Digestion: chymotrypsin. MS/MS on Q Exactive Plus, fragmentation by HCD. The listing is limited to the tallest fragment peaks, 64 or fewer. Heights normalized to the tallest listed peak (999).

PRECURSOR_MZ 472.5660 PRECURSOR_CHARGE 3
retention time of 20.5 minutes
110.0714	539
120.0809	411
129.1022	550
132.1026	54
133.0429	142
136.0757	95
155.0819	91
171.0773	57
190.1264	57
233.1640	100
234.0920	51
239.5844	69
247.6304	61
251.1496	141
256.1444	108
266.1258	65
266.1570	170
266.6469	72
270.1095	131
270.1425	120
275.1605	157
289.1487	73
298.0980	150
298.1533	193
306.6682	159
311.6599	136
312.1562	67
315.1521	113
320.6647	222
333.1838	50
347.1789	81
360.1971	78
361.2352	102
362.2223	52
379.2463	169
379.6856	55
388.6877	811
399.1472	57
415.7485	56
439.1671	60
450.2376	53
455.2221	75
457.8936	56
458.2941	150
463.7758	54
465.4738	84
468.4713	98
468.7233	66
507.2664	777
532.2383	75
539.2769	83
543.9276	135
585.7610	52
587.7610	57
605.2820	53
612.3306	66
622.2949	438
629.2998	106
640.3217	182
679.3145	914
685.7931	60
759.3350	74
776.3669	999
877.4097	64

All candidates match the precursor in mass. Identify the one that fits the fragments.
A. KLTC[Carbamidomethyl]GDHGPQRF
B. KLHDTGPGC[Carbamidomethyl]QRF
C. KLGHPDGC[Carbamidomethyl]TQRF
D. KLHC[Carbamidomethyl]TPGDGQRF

It's D: KLHC[Carbamidomethyl]TPGDGQRF.

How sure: very strong
Fragment matches: 507.2664 y4; 622.2949 y5 +D; 679.3145 y6 +G; 776.3669 y7 +P; 388.6877 y7 2+; 877.4097 y8 +T; 587.7610 y10 2+ +HC[Carbamidomethyl]; 379.2463 b3 +KLH; 190.1264 b3 2+; 539.2769 b4 +C[Carbamidomethyl]; 270.1425 b4 2+; 640.3217 b5 +T; 320.6647 b5 2+; 455.2221 b8 2+ +PGD; 759.3350 y7-NH3; 379.6856 y7-H2O 2+; 361.2352 b3-H2O; 362.2223 b3-NH3; 311.6599 b5-H2O 2+; 312.1562 b5-NH3 2+; 612.3306 a5; 155.0819 int(PG); 251.1496 int(LH); 270.1095 int(PGD); 298.0980 int(HC[Carbamidomethyl]); 399.1472 int(HC[Carbamidomethyl]T); 110.0714 immonium H; 120.0809 immonium F; 133.0429 immonium C(cam)